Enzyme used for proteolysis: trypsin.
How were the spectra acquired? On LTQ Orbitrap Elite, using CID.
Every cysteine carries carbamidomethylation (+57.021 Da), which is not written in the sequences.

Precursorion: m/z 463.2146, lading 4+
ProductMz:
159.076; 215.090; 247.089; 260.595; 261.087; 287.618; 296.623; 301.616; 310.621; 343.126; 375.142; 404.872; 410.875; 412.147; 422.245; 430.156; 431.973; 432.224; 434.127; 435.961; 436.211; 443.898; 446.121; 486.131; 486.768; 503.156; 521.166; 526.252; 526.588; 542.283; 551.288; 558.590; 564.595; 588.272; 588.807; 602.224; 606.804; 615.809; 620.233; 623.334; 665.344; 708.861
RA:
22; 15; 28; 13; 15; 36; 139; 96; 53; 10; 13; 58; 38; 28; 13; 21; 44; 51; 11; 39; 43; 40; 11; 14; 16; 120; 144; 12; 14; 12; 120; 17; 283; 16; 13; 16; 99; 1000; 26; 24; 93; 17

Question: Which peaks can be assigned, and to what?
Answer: 159.076 is b2, 410.875 is y9+++, 422.245 is y6++, 443.898 is y10+++, 486.768 is y7++, 503.156 is b5-H2O, 521.166 is b5, 526.252 is y12+++, 526.588 is y12+++ isotope, 542.283 is y8-H2O++, 551.288 is y8++, 564.595 is y13+++, 588.272 is y14+++, 602.224 is b6-H2O, 606.804 is y9-H2O++, 615.809 is y9++, 620.233 is b6, 665.344 is y10++, 708.861 is y11++

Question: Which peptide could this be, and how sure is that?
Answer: SADCSVEEEPWKREK
Confidence: secure
Alternative assignments: none close